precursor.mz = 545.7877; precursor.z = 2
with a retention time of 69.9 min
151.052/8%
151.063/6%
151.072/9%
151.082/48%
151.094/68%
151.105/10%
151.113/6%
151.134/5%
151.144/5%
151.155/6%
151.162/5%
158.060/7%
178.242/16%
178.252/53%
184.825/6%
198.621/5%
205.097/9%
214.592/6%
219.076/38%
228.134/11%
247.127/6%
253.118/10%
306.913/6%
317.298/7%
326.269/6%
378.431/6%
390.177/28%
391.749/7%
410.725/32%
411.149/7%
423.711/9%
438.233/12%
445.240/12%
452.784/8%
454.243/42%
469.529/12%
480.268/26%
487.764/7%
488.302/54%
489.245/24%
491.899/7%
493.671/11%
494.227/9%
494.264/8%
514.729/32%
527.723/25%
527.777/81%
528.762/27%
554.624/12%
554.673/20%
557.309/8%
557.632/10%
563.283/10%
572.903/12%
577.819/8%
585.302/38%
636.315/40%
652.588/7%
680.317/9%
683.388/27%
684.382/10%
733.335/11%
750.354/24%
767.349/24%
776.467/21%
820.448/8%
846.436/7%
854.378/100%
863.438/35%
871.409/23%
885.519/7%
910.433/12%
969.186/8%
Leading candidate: QVLNFVHSF
Assignment confidence: 99%
Modified residues: none | Precursor mass error: +0.1 ppm | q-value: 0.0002 | Protein: Protein FAM91A1 (FAM91A1, Q658Y4) | Precursor neutral mass: 1089.561 Da | Residues the ladder does not order: Q1-V2, S8-F9
Peak labels: 253.118: y2; 390.177: y3; 489.245: y4; 636.315: y5; 750.354: y6; 863.438: y7; 228.134: b2; 733.335: y6-NH3; 423.711: y7-NH3++; 438.233: b4-NH3; 585.302: b5-NH3; 683.388: b6-H2O; 820.448: b7-H2O; 410.725: b7-H2O++; 454.243: b8-H2O++

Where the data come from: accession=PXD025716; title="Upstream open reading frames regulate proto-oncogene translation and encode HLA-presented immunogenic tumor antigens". Origin (species): Homo sapiens. Sample details: material: CD34-enriched hematopoietic progenitor cells from mobilized blood; clinical group: benign (no hematological malignancy); extract: HLA class I peptides (W6/32 immunoaffinity); method: nano-LC-MS/MS, Orbitrap Fusion Lumos, CID, positive. The peptides went into the measurement without being digested by a protease. MS/MS fragmentation: CID.